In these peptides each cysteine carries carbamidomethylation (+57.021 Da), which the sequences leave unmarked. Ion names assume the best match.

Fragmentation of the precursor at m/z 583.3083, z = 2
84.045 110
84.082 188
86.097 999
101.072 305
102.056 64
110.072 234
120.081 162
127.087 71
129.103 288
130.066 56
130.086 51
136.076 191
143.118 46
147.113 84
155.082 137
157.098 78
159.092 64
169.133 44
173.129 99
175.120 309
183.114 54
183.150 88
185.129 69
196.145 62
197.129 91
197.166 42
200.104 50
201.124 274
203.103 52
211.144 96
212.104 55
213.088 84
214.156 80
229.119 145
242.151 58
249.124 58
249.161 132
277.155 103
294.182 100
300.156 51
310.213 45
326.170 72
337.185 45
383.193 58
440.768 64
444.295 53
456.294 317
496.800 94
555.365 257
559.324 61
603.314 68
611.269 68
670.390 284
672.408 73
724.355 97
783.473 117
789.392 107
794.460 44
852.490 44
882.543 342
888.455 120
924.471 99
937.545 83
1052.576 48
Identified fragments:
147.113 → y1 +K
294.182 → y2 +F
611.269 → y5 +DSD
724.355 → y6 +L
924.471 → y8 +SL
242.151 → b2 +QL
129.103 → y1-H2O
130.086 → y1-NH3
277.155 → y2-NH3
101.072 → a1
214.156 → a2
84.045 → imm. Q-NH3
84.082 → imm. K-NH3
86.097 → imm. L/I
120.081 → imm. F
Match: QLSLLDSDFK
Confidence in the match: 0.99
Modified residues: none
Formula: C52H84N12O18
Theoretical neutral mass: 1164.6027 Da
Share of listed intensity explained: 35%
Backbone bonds with an ion: 5 of 9
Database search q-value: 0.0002
Protein's organism: Streptomyces rimosus
Observed mass: 1164.602 Da

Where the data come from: Sample organism: Streptomyces rimosus subsp. rimosus. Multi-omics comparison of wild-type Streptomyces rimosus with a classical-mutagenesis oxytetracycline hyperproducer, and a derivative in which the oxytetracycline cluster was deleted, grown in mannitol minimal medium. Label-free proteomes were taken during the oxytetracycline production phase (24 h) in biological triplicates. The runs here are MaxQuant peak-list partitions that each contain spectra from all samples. Sample conditions: material: cells. Peptides were produced with trypsin as the protease. The peptides were measured on Q Exactive HF. Peaks come from MaxQuant's processed lists, in which most multiply charged fragments are given as 1+.